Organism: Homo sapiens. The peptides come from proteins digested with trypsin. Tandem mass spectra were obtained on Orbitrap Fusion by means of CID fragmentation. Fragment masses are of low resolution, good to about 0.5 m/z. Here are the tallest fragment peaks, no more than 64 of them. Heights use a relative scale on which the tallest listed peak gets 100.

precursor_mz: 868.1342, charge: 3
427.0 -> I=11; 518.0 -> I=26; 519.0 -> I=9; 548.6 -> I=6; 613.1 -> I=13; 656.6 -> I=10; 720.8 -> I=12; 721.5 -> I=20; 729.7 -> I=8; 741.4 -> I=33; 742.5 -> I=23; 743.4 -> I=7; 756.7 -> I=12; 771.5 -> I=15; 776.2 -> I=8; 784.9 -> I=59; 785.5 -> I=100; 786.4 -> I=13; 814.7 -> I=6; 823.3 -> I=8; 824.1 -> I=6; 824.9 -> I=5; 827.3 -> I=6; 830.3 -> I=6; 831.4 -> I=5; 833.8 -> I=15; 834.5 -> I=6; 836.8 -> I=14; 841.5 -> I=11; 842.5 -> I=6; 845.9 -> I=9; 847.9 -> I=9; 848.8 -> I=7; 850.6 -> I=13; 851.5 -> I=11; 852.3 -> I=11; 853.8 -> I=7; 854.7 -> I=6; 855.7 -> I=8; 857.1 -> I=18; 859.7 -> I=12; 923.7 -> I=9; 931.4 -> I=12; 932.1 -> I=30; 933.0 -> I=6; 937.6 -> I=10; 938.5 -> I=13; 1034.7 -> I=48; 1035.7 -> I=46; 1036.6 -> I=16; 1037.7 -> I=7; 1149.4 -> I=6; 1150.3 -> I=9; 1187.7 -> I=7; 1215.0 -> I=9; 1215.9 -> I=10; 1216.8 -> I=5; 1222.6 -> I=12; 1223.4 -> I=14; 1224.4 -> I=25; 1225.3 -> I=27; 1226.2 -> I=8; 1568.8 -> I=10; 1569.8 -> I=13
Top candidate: [TMTpro]-K[TMTpro]DNEESEQPPVPGTPTLR
Assignment confidence: very strong, 99%
Mods: a TMTpro tag on the N-terminus and a TMTpro tag on K1
Monoisotopic mass: 2601.3895 Da
Precursor error: -3.4 ppm
Share of listed intensity explained: 31%
Cleavages seen: 9 of 17
From protein: ATP-binding cassette sub-family C member 4 (ABCC4, O15439)
Measured neutral mass: 2601.381 Da
Fragment matches:
427.0 -> I=11 b2++; 518.0 -> I=26 y10++; 519.0 -> I=9 unknown; 548.6 -> I=6 b4++; 613.1 -> I=13 b5++; 656.6 -> I=10 b6++; 720.8 -> I=12 b7++; 721.5 -> I=20 unknown; 729.7 -> I=8 unknown; 741.4 -> I=33 y7+; 742.5 -> I=23 unknown; 743.4 -> I=7 unknown; 756.7 -> I=12 unknown; 771.5 -> I=15 unknown; 776.2 -> I=8 unknown; 784.9 -> I=59 b8++; 785.5 -> I=100 unknown; 786.4 -> I=13 unknown; 814.7 -> I=6 unknown; 823.3 -> I=8 unknown; 824.1 -> I=6 unknown; 824.9 -> I=5 unknown; 827.3 -> I=6 unknown; 830.3 -> I=6 unknown; 831.4 -> I=5 unknown; 833.8 -> I=15 b9++; 834.5 -> I=6 b2-H2O+; 836.8 -> I=14 unknown; 841.5 -> I=11 unknown; 842.5 -> I=6 unknown; 845.9 -> I=9 unknown; 847.9 -> I=9 unknown; 848.8 -> I=7 unknown; 850.6 -> I=13 unknown; 851.5 -> I=11 unknown; 852.3 -> I=11 unknown; 853.8 -> I=7 unknown; 854.7 -> I=6 unknown; 855.7 -> I=8 unknown; 857.1 -> I=18 unknown; 859.7 -> I=12 unknown; 923.7 -> I=9 unknown; 931.4 -> I=12 b11++; 932.1 -> I=30 unknown; 933.0 -> I=6 unknown; 937.6 -> I=10 y9+; 938.5 -> I=13 a3+; 1034.7 -> I=48 y10+; 1035.7 -> I=46 unknown; 1036.6 -> I=16 unknown; 1037.7 -> I=7 unknown; 1149.4 -> I=6 unknown; 1150.3 -> I=9 unknown; 1187.7 -> I=7 unknown; 1215.0 -> I=9 b17++; 1215.9 -> I=10 unknown; 1216.8 -> I=5 unknown; 1222.6 -> I=12 unknown; 1223.4 -> I=14 unknown; 1224.4 -> I=25 unknown; 1225.3 -> I=27 unknown; 1226.2 -> I=8 unknown; 1568.8 -> I=10 b8+; 1569.8 -> I=13 unknown